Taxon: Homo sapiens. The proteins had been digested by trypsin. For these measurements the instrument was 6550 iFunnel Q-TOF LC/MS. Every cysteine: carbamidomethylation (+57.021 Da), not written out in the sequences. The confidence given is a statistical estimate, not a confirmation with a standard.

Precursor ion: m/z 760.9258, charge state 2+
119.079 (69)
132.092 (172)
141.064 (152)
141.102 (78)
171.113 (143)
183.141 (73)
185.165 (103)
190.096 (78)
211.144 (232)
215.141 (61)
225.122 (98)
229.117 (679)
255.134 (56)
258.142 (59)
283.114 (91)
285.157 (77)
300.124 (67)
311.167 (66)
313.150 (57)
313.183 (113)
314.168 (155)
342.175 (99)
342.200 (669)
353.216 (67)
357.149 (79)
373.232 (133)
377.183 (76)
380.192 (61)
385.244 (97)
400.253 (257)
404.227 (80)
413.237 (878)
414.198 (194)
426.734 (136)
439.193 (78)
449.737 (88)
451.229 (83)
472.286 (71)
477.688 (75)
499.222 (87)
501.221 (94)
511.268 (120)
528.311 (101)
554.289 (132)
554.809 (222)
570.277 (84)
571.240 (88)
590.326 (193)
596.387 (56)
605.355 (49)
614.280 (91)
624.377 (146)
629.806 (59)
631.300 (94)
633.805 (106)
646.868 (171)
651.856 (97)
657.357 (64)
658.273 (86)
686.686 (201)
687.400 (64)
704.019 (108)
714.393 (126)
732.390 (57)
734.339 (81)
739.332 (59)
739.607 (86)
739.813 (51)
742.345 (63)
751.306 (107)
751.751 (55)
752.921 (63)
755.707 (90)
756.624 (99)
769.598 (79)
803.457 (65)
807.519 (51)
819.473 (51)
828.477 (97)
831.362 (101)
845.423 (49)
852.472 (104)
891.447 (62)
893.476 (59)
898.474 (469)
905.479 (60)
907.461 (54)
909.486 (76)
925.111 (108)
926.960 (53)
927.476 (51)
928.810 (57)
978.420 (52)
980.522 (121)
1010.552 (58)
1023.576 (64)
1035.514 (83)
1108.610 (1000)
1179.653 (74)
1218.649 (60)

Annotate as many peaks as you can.
y4 400.253, y5 528.311, y6 714.393, y8 898.474, y8^2+ 449.737, y10 1108.610, y10^2+ 554.809, y11 1179.653, y11^2+ 590.326, y12^2+ 646.868, b2 229.117, b3 342.200, b4 413.237, b11 1218.649, a4 385.244, internal-PL 211.144, internal-ELA 314.168, internal-WQPV 511.268

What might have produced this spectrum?
VELAPLPSWQPVGK
Assignment confidence: 99%

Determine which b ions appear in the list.
b2, b3, b4 and b11.

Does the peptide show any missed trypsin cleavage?
There are none.